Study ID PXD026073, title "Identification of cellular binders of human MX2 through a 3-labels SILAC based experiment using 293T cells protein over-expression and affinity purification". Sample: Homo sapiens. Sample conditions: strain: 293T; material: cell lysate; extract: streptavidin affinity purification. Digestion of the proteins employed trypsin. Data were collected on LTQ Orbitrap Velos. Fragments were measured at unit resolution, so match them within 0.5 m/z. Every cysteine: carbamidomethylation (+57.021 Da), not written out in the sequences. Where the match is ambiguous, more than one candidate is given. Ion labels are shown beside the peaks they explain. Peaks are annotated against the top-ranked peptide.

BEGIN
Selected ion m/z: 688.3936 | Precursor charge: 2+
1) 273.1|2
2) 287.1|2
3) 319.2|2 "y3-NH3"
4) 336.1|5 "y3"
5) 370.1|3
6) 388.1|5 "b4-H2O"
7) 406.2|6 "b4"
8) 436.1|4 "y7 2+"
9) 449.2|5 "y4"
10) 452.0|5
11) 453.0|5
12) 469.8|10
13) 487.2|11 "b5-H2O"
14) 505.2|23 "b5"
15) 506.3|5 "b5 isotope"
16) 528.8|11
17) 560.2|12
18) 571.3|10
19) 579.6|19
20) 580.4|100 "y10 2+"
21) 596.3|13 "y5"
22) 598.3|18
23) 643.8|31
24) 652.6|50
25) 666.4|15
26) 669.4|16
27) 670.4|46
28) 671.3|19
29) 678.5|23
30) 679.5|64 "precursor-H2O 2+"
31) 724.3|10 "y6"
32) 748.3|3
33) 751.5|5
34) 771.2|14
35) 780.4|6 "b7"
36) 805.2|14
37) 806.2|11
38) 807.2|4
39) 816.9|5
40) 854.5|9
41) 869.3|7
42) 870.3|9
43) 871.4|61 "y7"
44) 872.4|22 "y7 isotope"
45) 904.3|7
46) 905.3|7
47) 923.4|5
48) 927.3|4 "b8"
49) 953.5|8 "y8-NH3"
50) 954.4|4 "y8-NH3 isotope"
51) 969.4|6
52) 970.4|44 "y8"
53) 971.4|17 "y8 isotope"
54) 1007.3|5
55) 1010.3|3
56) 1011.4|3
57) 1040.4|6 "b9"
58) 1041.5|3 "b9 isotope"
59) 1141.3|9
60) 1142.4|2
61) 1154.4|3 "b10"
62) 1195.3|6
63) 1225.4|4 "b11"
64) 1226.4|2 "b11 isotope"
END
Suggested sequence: TDGK(+4)VFQFLNAK(+4) (prob. 0.99)
Modified residues: a SILAC label on K4 and a SILAC label on K12; Monoisotopic mass: 1374.7747 Da; Mass error: -1.5 ppm; Matched intensity: 51%; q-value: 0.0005; Precursor neutral mass: 1374.773 Da